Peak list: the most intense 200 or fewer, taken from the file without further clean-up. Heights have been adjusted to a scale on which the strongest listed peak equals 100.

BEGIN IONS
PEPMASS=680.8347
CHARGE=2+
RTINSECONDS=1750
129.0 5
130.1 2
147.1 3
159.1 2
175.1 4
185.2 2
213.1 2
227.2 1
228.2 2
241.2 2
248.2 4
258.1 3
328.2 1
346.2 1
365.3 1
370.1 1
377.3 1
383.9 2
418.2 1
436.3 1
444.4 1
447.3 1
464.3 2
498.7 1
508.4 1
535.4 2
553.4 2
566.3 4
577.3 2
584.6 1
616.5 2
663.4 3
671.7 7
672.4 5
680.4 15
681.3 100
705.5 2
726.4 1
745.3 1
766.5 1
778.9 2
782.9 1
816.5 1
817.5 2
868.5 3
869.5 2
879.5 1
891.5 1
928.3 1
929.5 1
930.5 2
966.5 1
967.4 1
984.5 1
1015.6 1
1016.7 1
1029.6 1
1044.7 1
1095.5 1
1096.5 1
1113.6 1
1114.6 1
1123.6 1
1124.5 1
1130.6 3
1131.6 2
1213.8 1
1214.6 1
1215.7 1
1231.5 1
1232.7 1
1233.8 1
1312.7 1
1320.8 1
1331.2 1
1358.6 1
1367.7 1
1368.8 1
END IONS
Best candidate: ETDFYKLSETK, 99%
PTMs: none
Formula: C61H93N13O22
Calculated monoisotopic mass: 1359.6558 Da
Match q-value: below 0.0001
Measured neutral mass: 1359.655 Da
Peak annotations:
ion	m/z
precursor-H2O++	671.7
y1-H2O	129.0
y2	248.2
y9	1130.6
y7	868.5
y1	147.1
y6	705.5
y10++	616.5
y5	577.3
y7 M+1	869.5
y9 M+1	1131.6
b2-H2O	213.1
y4	464.3
b3	346.2
y8	1015.6
y10	1231.5
b3-H2O	328.2
y4-NH3	447.3
y8++	508.4
b7-H2O	879.5
b8-H2O	966.5
b6-H2O	766.5
b9	1113.6
y8 M+1	1016.7
b9-H2O	1095.5
y10 M+1	1232.7
y3	377.3
b8	984.5
b9 M+1	1114.6
y10-H2O	1213.8

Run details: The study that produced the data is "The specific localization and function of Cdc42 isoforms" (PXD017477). Biological source: Homo sapiens. Digestion: trypsin. Mass spectrometer: Orbitrap Fusion. Fragmentation method: HCD. Fragment masses are of low resolution, good to about 0.5 m/z.